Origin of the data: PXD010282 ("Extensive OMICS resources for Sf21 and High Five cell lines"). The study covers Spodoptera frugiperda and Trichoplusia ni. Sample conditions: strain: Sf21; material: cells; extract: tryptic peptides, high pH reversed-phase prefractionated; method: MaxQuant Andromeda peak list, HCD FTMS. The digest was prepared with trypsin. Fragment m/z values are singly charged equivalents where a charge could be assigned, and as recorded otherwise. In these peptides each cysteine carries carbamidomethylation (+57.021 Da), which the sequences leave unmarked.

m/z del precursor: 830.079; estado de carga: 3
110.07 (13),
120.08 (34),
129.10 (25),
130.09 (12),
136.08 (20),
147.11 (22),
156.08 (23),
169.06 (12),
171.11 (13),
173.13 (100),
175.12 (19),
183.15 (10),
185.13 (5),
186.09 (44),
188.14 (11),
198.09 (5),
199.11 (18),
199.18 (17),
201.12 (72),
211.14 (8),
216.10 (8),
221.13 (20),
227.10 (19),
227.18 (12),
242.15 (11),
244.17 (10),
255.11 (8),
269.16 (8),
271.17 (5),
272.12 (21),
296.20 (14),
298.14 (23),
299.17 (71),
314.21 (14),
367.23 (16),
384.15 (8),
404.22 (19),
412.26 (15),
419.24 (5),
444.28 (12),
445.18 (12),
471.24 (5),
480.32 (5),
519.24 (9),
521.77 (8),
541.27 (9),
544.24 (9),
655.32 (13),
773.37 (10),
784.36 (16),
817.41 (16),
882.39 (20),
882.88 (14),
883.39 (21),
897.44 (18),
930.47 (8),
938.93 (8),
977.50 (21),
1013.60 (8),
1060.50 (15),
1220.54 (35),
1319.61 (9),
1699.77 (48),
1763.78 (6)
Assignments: immonium H = 110.07; y1-H2O = 129.10; y1-NH3 = 130.09; immonium Y = 136.08; y1 = 147.11; a2 = 173.13; b2 = 201.12; b3-H2O = 296.20; internal-PEA = 298.14; internal-LGQ = 299.17; b3 = 314.21; y4 = 404.22; internal-ILGQ = 412.26; internal-PEAM[Oxidation] = 445.18; y5 = 541.27; internal-PEAM[Oxidation]V = 544.24; y6 = 655.32; y7 = 784.36; y15^2 = 882.39; y8 = 897.44; y16^2 = 938.93; y9 = 1060.50; y10 = 1220.54; y11 = 1319.61; y15-CH4SO = 1699.77; y15 = 1763.78
Proposed sequence: SILGQLLPEAM[Oxidation]VCYLENHGAEK 0.99
Intensity explained: 56% | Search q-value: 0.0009 | Order not fixed by the main ion series: S1-I2, G4-L6, P8-M11, G19-E21